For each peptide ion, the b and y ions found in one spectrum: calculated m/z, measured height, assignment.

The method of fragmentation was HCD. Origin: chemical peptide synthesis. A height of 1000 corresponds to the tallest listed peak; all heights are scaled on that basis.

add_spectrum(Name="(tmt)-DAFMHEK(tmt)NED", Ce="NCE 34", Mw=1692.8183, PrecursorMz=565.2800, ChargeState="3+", peaks=[(345.20, 500, "b_1"), (377.13, 20, "y_3"), (416.20, 420, "b_5++"), (480.73, 340, "b_6++"), (500.75, 340, "y_6++"), (563.30, 770, "b_3"), (566.27, 80, "y_7++"), (639.80, 20, "y_8++"), (659.35, 70, "b_7++"), (675.32, 100, "y_9++"), (694.34, 1000, "b_4"), (716.38, 50, "b_8++"), (734.39, 350, "y_4"), (831.40, 40, "b_5"), (863.43, 350, "y_5"), (960.44, 20, "b_6"), (1000.49, 90, "y_6"), (1131.53, 20, "y_7")])

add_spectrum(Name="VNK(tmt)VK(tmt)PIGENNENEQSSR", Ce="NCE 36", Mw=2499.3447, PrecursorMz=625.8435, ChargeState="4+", peaks=[(175.12, 170, "y_1"), (214.12, 40, "b_2"), (262.15, 90, "y_2"), (286.19, 110, "b_3++"), (349.18, 230, "y_3"), (375.59, 30, "b_6+++"), (432.29, 10, "b_8+++"), (475.31, 20, "b_9+++"), (477.24, 250, "y_4"), (514.36, 1000, "b_5++"), (562.88, 40, "b_6++"), (571.38, 130, "b_3"), (606.28, 250, "y_5"), (619.42, 210, "b_7++"), (647.93, 80, "b_8++"), (670.44, 40, "b_4"), (712.46, 180, "b_9++"), (720.33, 450, "y_6"), (769.48, 160, "b_10++"), (826.50, 90, "b_11++"), (849.37, 130, "y_7"), (891.02, 50, "b_12++"), (963.41, 50, "y_8"), (1263.52, 20, "y_11"), (1473.66, 30, "y_13")])

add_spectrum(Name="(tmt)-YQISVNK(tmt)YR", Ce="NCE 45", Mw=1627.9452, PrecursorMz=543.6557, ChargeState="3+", peaks=[(175.12, 1000, "y_1"), (338.18, 120, "y_2"), (348.22, 30, "y_3++"), (393.23, 520, "b_1"), (405.25, 20, "y_4++"), (454.78, 20, "y_5++"), (498.30, 40, "y_6++"), (521.29, 820, "b_2"), (554.84, 40, "y_7++"), (618.87, 80, "y_8++"), (634.38, 230, "b_3"), (646.39, 20, "b_7++"), (695.44, 10, "y_3"), (721.41, 190, "b_4"), (809.48, 50, "y_4"), (820.48, 50, "b_5"), (908.55, 30, "y_5"), (934.52, 50, "b_6"), (995.58, 120, "y_6"), (1108.67, 50, "y_7"), (1236.73, 10, "y_8")])

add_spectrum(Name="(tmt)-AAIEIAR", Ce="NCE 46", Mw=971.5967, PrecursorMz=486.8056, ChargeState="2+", peaks=[(175.12, 1000, "y_1"), (246.16, 100, "y_2"), (301.21, 240, "b_1"), (359.24, 120, "y_3"), (372.24, 580, "b_2"), (485.33, 460, "b_3"), (488.28, 50, "y_4"), (601.37, 40, "y_5"), (614.37, 630, "b_4"), (672.40, 60, "y_6"), (727.46, 80, "b_5")])

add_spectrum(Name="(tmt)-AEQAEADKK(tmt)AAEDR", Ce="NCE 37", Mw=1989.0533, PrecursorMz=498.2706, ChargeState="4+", peaks=[(175.12, 450, "y_1"), (290.15, 240, "y_2"), (301.21, 180, "b_1"), (349.54, 150, "y_7+++"), (430.25, 460, "b_2"), (459.76, 330, "y_6++"), (477.27, 100, "b_9+++"), (478.26, 90, "y_11+++"), (490.23, 150, "y_4"), (523.81, 480, "y_7++"), (558.31, 750, "b_3"), (561.26, 270, "y_5"), (581.32, 490, "y_8++"), (616.84, 1000, "y_9++"), (629.35, 560, "b_4"), (681.36, 430, "y_10++"), (716.88, 250, "y_11++"), (758.39, 240, "b_5"), (944.45, 100, "b_7")])

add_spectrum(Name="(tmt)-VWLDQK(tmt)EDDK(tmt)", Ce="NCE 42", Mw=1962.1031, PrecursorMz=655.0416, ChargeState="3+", peaks=[(329.24, 1000, "b_1"), (376.28, 900, "y_1"), (491.30, 450, "y_2"), (515.32, 400, "b_2"), (546.82, 60, "y_5++"), (606.33, 170, "y_3"), (610.85, 380, "y_6++"), (614.88, 30, "b_6++"), (628.40, 160, "b_3"), (668.36, 110, "y_7++"), (679.40, 20, "b_7++"), (724.90, 120, "y_8++"), (735.37, 180, "y_4"), (736.91, 120, "b_8++"), (743.43, 550, "b_4"), (794.42, 90, "b_9++"), (817.94, 210, "y_9++"), (871.49, 50, "b_5"), (1092.63, 30, "y_5")])